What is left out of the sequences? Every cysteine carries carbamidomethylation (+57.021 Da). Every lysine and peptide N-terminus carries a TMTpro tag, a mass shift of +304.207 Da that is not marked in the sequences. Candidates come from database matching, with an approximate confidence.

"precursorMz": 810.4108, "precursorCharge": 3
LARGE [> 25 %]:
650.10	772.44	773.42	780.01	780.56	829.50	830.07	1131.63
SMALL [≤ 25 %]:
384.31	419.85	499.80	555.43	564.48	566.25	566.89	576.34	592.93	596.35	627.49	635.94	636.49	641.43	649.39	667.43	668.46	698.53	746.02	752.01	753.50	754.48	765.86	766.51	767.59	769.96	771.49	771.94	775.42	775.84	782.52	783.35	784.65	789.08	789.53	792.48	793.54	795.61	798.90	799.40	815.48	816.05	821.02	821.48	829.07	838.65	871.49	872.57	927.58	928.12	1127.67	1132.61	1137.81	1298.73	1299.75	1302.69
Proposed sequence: HIIVACEGNPYVPVHFDAS
Confidence: secure
Elemental formula: C104[13C]7H166N26[15N]2O31S; Calculated mass: 2428.2170 Da; Error: -2.6 ppm; Bonds covered: 13 of 18; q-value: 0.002; Species: Bos taurus; Precursor neutral mass: 2428.211 Da; Specificity: one end was not made by the enzyme
Peaks accounted for:
mz,ion
576.34,y5
772.44,y7
871.49,y8
1131.63,y10
566.25,y10^2
1302.69,y12
555.43,b2
668.46,b3
384.31,b4^2
838.65,b5
419.85,b5^2
1127.67,b7
564.48,b7^2
592.93,b8^2
1298.73,b9
650.10,b9^2
698.53,b10^2
780.01,b11^2
829.50,b12^2
927.58,b14^2
752.01,b17^3
775.42,b18^3
773.42,y7 M+1
872.57,y8 M+1
1132.61,y10 M+1
1299.75,b9 M+1

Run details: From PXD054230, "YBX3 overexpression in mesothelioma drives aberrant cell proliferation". The sample is from Homo sapiens. OOPS (AGPC phase partition) interfaces and inputs solubilised in RapiGest, reduced, alkylated, trypsin digested, TMTpro labelled, high-pH reverse-phase fractionated; nano-LC C18 on Orbitrap Eclipse, DDA with TMT MS2/MS3. Sample details: material: cultured cells; extract: OOPS interface (RNA-bound proteins); mixed conditions: mesothelioma patient-derived cell lines 7T, 8T, 13T and healthy primary control cells. Proteins were subjected to digestion with trypsin. Dissociation method: CID. The fragment scans are low resolution (about ±0.5 m/z).